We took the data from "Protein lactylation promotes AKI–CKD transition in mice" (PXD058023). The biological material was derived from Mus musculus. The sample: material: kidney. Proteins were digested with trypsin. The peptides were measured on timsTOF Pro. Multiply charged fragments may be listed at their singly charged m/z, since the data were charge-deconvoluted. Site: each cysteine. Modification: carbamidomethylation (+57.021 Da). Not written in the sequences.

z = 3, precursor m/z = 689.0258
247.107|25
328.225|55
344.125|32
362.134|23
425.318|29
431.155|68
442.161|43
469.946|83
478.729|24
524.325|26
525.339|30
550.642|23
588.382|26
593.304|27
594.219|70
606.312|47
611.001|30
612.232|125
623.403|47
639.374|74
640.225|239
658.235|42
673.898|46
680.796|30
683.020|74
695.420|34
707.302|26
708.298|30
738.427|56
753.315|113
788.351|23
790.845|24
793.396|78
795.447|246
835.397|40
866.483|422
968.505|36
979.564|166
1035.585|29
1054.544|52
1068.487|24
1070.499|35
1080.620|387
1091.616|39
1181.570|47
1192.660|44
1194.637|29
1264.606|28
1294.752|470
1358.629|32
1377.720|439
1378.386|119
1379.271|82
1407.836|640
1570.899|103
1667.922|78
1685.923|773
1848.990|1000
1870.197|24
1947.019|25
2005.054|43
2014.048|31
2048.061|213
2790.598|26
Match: ESYDYLK(+86.04)TLAGDVHIVR, 0.90
PTMs: hydroxyisobutyrylation on K7
Molecular formula: C93H145N23O30
Calculated monoisotopic mass: 2064.0528 Da
Intensity explained: 71%
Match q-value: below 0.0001
Species: Mus musculus
Order not shown by the fragments: H14-R17
Annotated peaks: 328.225 -> LK(+86.04) internal, 362.134 -> b3-H2O, 442.161 -> YDY internal, 524.325 -> y4, 606.312 -> DYLK(+86.04) internal, 623.403 -> y5, 639.374 -> y11-NH3++, 640.225 -> b5-H2O, 658.235 -> b5, 683.020 -> prec-H2O+++, 695.420 -> y12-H2O++, 738.427 -> y6, 753.315 -> b6-H2O, 795.447 -> y7, 866.483 -> y8, 968.505 -> y16++, 979.564 -> y9, 1068.487 -> b8-H2O, 1080.620 -> y10, 1181.570 -> b9-H2O, 1294.752 -> y11, 1407.836 -> y12, 1570.899 -> y13, 1667.922 -> y14-H2O, 1685.923 -> y14, 1848.990 -> y15